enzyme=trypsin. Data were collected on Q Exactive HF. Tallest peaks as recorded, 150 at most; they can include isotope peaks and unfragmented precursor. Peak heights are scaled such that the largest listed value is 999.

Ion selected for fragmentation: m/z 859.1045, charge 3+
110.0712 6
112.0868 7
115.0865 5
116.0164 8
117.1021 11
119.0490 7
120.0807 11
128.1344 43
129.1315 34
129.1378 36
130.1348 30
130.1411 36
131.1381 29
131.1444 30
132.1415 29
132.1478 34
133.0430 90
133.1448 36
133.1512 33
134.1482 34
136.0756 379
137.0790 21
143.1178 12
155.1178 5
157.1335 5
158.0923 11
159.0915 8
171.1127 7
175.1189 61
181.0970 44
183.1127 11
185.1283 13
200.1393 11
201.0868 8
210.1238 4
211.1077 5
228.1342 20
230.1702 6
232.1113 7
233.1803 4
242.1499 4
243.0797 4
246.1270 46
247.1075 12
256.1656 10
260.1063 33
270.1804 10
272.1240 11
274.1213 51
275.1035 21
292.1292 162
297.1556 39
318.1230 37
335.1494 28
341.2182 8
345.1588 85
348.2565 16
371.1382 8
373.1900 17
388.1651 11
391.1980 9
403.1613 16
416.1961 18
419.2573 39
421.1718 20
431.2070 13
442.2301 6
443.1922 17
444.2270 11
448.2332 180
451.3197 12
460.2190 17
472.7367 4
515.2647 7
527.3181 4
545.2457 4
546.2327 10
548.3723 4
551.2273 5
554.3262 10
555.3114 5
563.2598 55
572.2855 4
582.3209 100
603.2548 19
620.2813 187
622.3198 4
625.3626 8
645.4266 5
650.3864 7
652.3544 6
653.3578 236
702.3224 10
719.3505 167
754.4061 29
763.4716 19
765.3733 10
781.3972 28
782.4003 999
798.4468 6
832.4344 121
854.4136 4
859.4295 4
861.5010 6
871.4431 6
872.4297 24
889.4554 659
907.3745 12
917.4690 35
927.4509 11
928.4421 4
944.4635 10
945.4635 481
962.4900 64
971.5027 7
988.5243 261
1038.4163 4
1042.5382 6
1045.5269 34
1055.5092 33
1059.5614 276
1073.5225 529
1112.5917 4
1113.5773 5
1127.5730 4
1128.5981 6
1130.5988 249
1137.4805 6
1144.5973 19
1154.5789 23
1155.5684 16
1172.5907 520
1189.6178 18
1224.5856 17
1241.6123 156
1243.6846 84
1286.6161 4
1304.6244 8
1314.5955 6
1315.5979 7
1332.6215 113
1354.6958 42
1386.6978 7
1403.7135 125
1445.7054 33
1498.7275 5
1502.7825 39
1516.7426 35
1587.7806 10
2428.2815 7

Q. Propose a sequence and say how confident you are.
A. {"[TMTpro]-NYAEYQVC[Carbamidomethyl]LAAVGLVGDLC[Carbamidomethyl]R": "99%"}

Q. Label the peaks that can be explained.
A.
immonium R-NH3	112.0868
tag reporter	128.1344
tag reporter	129.1315
tag reporter	129.1378
tag reporter	130.1348
tag reporter	130.1411
tag reporter	131.1381
tag reporter	131.1444
tag reporter	132.1415
tag reporter	132.1478
immonium C(cam)	133.0430
tag reporter	133.1448
tag reporter	133.1512
tag reporter	134.1482
immonium Y	136.0756
immonium Y iso1	137.0790
internal AV-CO	143.1178
internal LA-CO	157.1335
y1-NH3	158.0923
internal AV	171.1127
y1	175.1189
internal LA	185.1283
internal QV-CO	200.1393
internal AE	201.0868
internal QV	228.1342
internal VC[Carbamidomethyl]-CO	232.1113
internal AAV	242.1499
internal C[Carbamidomethyl]L-CO	246.1270
internal LAA	256.1656
internal VC[Carbamidomethyl]	260.1063
internal VGL	270.1804
internal VGD	272.1240
internal C[Carbamidomethyl]L	274.1213
internal YQ	292.1292
y2-NH3	318.1230
y2	335.1494
internal AVGL	341.2182
internal C[Carbamidomethyl]LA	345.1588
internal VC[Carbamidomethyl]L	373.1900
internal QVC[Carbamidomethyl]	388.1651
internal YQV	391.1980
internal EYQ-H2O	403.1613
internal C[Carbamidomethyl]LAA	416.1961
b1	419.2573
internal EYQ	421.1718
y3-NH3	431.2070
internal VC[Carbamidomethyl]LA	444.2270
y3	448.2332
y4-H2O	545.2457
y4-NH3	546.2327
internal YQVC[Carbamidomethyl]	551.2273
a2	554.3262
y4	563.2598
b2	582.3209
y5-NH3	603.2548
y5	620.2813
a3	625.3626
b3	653.3578
y6-NH3	702.3224
y6	719.3505
a4	754.4061
b4-NH3	765.3733
b4	782.4003
y7	832.4344
y8-H2O	871.4431
y8-NH3	872.4297
y8	889.4554
a5	917.4690
b5-H2O	927.4509
b5-NH3	928.4421
b5	945.4635
y9-NH3	971.5027
y9	988.5243
y10-NH3	1042.5382
a6	1045.5269
b6-H2O	1055.5092
y10	1059.5614
b6	1073.5225
y11-H2O	1112.5917
y11-NH3	1113.5773
y11	1130.5988
a7	1144.5973
b7-H2O	1154.5789
b7	1172.5907
y12	1243.6846
a8	1304.6244
b8-NH3	1315.5979
b8	1332.6215
y13-NH3	1386.6978
y13	1403.7135
b9	1445.7054
b10-H2O	1498.7275
y14	1502.7825
b10	1516.7426
b11	1587.7806

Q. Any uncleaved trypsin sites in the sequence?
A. Zero missed sites.

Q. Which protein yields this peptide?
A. Importin subunit beta-1 (Kpnb1, F2Z3Q8), residues 660 to 679.

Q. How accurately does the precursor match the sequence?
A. From the calculated m/z, 859.1038, an error of +0.8 ppm follows.

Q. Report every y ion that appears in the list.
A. y1, y2, y3, y4, y5, y6, y7, y8, y9, y10, y11, y12, y13 and y14.